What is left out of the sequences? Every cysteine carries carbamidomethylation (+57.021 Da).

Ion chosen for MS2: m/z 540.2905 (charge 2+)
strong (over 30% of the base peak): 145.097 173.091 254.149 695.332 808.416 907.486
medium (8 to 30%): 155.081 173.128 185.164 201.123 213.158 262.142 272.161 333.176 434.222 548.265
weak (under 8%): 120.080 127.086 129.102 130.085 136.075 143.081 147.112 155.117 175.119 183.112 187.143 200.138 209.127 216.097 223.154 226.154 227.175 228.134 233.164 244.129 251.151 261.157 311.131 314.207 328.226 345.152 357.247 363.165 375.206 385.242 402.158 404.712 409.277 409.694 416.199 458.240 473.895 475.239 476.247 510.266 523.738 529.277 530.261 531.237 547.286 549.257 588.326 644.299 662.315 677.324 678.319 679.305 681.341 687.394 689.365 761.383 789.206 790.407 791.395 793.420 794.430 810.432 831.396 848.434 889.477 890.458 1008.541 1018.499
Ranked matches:
1. ATVLFNTADK: 99%
Formula: C48H78N12O16; Calculated mass: 1078.5659 Da; Mass error: +0.5 ppm; Explained intensity: 86%; Bonds covered: 9 of 9; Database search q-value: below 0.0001; Source protein: RNA polymerase-associated protein CTR9 (ctr-9, Q03560); Precursor neutral mass: 1078.566 Da
Fragment annotation: {"imm F": 120.080, "y1-18": 129.102, "y1-17": 130.085, "a2": 145.097, "y1": 147.112, "b2-18": 155.081, "b2": 173.091, "int TV-28": 173.128, "int TV-18": 183.112, "int VL-28": 185.164, "int TV": 201.123, "int VL": 213.158, "int NT": 216.097, "int LF-28": 233.164, "y2-18": 244.129, "b3-18": 254.149, "int LF": 261.157, "y2": 262.142, "b3": 272.161, "int TVL": 314.207, "y3": 333.176, "int FNT-18": 345.152, "a4": 357.247, "int FNT": 363.165, "b4": 385.242, "int NTAD": 402.158, "y7^2+": 404.712, "y4": 434.222, "int LFNT": 476.247, "y5-17": 531.237, "y5": 548.265, "y6-18": 677.324, "y6": 695.332, "y7-18": 790.407, "y7-17": 791.395, "y7": 808.416, "y8-18": 889.477, "y8-17": 890.458, "y8": 907.486, "y9": 1008.541}

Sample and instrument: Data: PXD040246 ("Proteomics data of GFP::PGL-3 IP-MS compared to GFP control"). Organism: Caenorhabditis elegans. Immunoprecipitation-mass spectrometry was used to identify protein components of PGL granules in heat-stressed Caenorhabditis elegans embryos. GFP::PGL-3 was pulled down with GFP-Trap beads from extracts of embryos grown at 26 °C and compared with a GFP-only control pull-down. Sample conditions: material: embryos; treatment: heat stress (26 °C); extract: GFP-Trap immunoprecipitation. The digesting enzyme was trypsin. Spectra were recorded on Orbitrap Exploris 480 using HCD fragmentation.